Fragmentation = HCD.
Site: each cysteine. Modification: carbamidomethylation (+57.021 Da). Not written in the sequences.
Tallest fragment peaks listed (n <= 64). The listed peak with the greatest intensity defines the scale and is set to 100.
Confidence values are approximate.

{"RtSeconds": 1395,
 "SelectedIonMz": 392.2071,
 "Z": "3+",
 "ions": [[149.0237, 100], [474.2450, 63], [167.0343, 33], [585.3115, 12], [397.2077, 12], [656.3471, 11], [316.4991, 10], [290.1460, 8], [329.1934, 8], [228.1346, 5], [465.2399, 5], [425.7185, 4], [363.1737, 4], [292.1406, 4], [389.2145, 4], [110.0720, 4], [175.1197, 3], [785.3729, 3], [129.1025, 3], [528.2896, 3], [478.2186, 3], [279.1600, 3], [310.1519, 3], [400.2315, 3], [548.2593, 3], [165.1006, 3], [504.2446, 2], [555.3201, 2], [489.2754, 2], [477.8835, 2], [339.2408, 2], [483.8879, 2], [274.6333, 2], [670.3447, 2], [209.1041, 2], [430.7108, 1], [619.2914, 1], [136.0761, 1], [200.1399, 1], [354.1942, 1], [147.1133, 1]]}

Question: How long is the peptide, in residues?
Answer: It has 14 residues.

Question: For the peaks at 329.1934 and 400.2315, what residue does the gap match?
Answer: Subtraction gives 71.0381, which matches the residue mass of alanine (A) (71.0371).

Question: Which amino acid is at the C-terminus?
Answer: Arginine, written R.

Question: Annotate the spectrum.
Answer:
y11²⁺	474.2450
y7	585.3115
y9²⁺	397.2077
y8	656.3471
y11³⁺	316.4991
y3	329.1934
b3	228.1346
y10²⁺	425.7185
PGH internal	292.1406
imm(H)	110.0720
y1	175.1197
y6	528.2896
y4	400.2315
y3²⁺	165.1006
a3	200.1399
y12³⁺	354.1942

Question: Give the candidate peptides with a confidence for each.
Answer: GGLPGHAGGAAPGR
Estimated probability: 99%